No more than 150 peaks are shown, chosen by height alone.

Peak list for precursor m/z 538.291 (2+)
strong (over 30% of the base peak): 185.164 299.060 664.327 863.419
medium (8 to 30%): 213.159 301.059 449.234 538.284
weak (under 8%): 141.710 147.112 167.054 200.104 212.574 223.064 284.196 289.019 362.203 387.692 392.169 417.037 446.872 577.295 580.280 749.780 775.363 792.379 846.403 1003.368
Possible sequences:
* VIAQSQSGTGK (0.99)
Calculated mass: 1074.5669 Da; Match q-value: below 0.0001; Protein match: Eukaryotic initiation factor 4A-III (EIF4A3, P38919); Protein positions: 78-88; Protein's organism: Homo sapiens; Measured neutral mass: 1074.567 Da
Peak assignments: 147.11 y1, 185.16 a2, 200.10 int(AQ), 213.16 b2, 284.20 b3, 362.20 y4, 387.69 y8-H2O++, 449.23 y5, 577.30 y6, 664.33 y7, 775.36 y8-NH3, 792.38 y8, 863.42 y9

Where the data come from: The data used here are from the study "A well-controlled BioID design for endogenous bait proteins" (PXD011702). The sample was obtained from Homo sapiens. Peptides were generated by digestion with trypsin. The peptides were measured on Q Exactive. Note that fragments of known charge are reported as if singly charged.